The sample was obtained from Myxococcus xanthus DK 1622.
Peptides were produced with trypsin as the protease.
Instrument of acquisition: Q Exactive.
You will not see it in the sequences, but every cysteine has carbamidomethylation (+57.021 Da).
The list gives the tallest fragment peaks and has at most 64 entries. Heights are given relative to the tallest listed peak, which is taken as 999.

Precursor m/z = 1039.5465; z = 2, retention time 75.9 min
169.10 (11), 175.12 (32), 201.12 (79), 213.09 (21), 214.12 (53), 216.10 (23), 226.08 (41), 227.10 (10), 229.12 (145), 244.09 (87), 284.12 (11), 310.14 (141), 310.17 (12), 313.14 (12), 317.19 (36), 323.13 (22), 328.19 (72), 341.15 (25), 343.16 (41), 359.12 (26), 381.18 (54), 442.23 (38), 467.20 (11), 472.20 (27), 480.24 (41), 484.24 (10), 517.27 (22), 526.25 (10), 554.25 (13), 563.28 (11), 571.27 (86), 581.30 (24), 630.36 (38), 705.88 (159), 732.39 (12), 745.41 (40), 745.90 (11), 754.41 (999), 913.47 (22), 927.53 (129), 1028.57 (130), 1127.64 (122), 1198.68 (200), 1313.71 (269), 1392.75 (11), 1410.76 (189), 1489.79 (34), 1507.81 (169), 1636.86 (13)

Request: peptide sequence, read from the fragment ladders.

Given a precursor m/z of 1039.5465 and a charge of 2+, the neutral mass equals 2077.078 Da.

y series, read from the C-terminus, beginning at water plus a proton (19.018):
y1 175.12: +156.10 = R
y3 317.19: +142.07 = maybe A + A
y5 517.27: +200.08 = a mass that would fit A + E
y6 630.36: +113.09 = L/I
y ion 927.53: +297.17 = a stretch of undetermined residues
y ion 1028.57: +101.04 = T
y ion 1127.64: +99.07 = V
y ion 1198.68: +71.04 = A
y ion 1313.71: +115.03 = maybe D
y ion 1410.76: +97.05 = P
y ion 1507.81: +97.05 = P
y ion 1636.86: +129.05 = E
From the last y ion up to MH+: 441.23 = a stretch of undetermined residues

b ladder (N-terminus first), start = proton (1.007):
b2 229.12: +228.11 = a mass that would fit D + L/I, or E + V, or M + P
b3 328.19: +99.07 = V
b4 442.23: +114.04 = N
b5 571.27: +129.04 = E

Partial sequence: {228.11}VNEPP{115.03}AVT{297.17}L{200.08}{142.07}R. L = Leu or Ile.

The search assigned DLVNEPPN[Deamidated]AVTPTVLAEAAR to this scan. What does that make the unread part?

- DL: calculated 228.111, observed 228.11
- N[Deamidated]: calculated 115.027, observed 115.03
- PTV: calculated 297.169, observed 297.17
- AE: calculated 200.080, observed 200.08
- AA: calculated 142.074, observed 142.07
Peptide mass: 2077.069 Da (calculated).

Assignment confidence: 99%
Fragment assignments: 175.12 [y1]; 201.12 [a2]; 213.09 [internal PN[Deamidated]]; 214.12 [internal VN]; 216.10 [internal NE-CO]; 226.08 [internal NE-H2O]; 227.10 [internal EP]; 229.12 [b2]; 244.09 [internal NE]; 284.12 [internal PN[Deamidated]A]; 310.14 [internal PPN[Deamidated]]; 310.17 [b3-H2O]; 317.19 [y3]; 323.13 [internal NEP-H2O]; 328.19 [b3]; 341.15 [internal NEP]; 343.16 [internal VNE]; 381.18 [internal PPN[Deamidated]A]; 442.23 [b4]; 480.24 [internal PPN[Deamidated]AV]; 484.24 [internal PN[Deamidated]AVT]; 517.27 [y5]; 554.25 [b5-NH3]; 571.27 [b5]; 581.30 [internal PPN[Deamidated]AVT]; 630.36 [y6]; 705.88 [y14²⁺]; 745.41 [y15-H2O²⁺]; 745.90 [y15-NH3²⁺]; 754.41 [y15²⁺]; 927.53 [y9]; 1028.57 [y10]; 1127.64 [y11]; 1198.68 [y12]; 1313.71 [y13]; 1392.75 [y14-H2O]; 1410.76 [y14]; 1489.79 [y15-H2O]; 1507.81 [y15]; 1636.86 [y16]